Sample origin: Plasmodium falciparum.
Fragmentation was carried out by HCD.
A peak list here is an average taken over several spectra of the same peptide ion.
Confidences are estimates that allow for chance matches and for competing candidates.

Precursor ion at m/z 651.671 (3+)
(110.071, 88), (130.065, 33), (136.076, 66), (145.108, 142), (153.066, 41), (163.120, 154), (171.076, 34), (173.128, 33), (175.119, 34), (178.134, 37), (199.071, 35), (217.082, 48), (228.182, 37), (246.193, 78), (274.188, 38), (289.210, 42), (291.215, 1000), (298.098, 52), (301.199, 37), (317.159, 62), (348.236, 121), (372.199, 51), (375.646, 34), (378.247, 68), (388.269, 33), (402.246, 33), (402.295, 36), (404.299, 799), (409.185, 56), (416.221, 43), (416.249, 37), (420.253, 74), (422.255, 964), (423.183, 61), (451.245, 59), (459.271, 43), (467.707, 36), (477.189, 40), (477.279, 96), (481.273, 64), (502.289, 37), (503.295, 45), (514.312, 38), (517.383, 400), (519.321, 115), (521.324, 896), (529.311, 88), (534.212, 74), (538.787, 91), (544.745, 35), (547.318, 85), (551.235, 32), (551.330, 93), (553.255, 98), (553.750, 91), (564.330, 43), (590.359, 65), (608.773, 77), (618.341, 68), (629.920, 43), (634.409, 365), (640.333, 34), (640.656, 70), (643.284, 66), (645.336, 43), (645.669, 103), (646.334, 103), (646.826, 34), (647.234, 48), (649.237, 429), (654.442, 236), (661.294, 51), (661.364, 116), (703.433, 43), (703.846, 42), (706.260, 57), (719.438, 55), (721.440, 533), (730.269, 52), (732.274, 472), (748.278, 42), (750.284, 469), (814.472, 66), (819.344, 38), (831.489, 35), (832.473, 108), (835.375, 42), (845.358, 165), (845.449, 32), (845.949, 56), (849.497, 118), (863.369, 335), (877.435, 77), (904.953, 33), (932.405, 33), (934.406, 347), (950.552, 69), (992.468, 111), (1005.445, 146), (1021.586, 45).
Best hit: (itraq4)-STTLNTDDFC(cam)HIIK(itraq4) (99%)
Elemental formula: C79[13C]6H137N21[15N]2O27S
Matched intensity: 29%
Fragment annotation: 110.071 Imm-H; 145.108 whole tag; 274.188 y1-NH3; 291.215 y1; 404.299 y2; 481.273 y6²⁺; 517.383 y3; 519.321 a4; 529.311 b4-H2O; 538.787 y7²⁺; 547.318 b4; 645.669 precursor-H2O³⁺; 646.826 y9²⁺; 654.442 y4; 661.364 b5; 703.846 y10²⁺; 814.472 y5; 877.435 b7; 992.468 b8